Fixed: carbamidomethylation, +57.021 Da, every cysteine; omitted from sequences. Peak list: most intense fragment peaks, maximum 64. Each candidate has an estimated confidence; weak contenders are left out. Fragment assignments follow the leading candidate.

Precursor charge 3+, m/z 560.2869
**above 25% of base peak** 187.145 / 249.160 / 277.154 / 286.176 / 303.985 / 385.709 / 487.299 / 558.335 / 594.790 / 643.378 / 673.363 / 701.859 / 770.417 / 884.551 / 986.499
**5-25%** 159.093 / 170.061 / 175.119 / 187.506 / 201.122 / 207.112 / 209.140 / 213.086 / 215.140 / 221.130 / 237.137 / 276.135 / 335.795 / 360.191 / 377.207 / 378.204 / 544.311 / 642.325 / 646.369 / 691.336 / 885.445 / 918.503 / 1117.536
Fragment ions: {"487.299": "y4", "558.335": "y5 +A", "673.363": "y6 +D", "770.417": "y7 +P", "385.709": "y7^2", "885.445": "y8 +D", "986.499": "y9 +T", "1117.536": "y10 +M", "594.790": "y11^2 +A", "701.859": "y13^2 +TL", "277.154": "b2 +LY", "378.204": "b3 +T", "642.325": "y12-H2O^2", "360.191": "b3-H2O", "544.311": "b5-H2O", "249.160": "a2", "187.145": "int(TL-CO)", "213.086": "int(DP)", "215.140": "int(TL)", "286.176": "int(TLA)"}
Match: LYTLAMTDPDAPSRK
Confidence: high
Modifications: none; Elemental formula: C73H119N19O24S; Monoisotopic mass: 1677.8396 Da; Precursor error: -0.4 ppm; Intensity explained: 64%; Protein match: Phosphatidylethanolamine binding protein (pebp1, Q6NYS4); Species: Danio rerio; Neutral mass: 1677.839 Da

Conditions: The biological material was derived from Danio rerio. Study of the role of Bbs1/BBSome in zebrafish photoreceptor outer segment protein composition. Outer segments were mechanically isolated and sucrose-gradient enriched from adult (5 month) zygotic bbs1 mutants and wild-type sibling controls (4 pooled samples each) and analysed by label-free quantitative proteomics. Sample details: material: photoreceptor outer segments (retina); genotype: bbs1 knockout; time: adult, 5 months; extract: sucrose gradient enriched outer segments. The digest was prepared with trypsin. The spectra come from Q Exactive HF, and fragmentation was by HCD.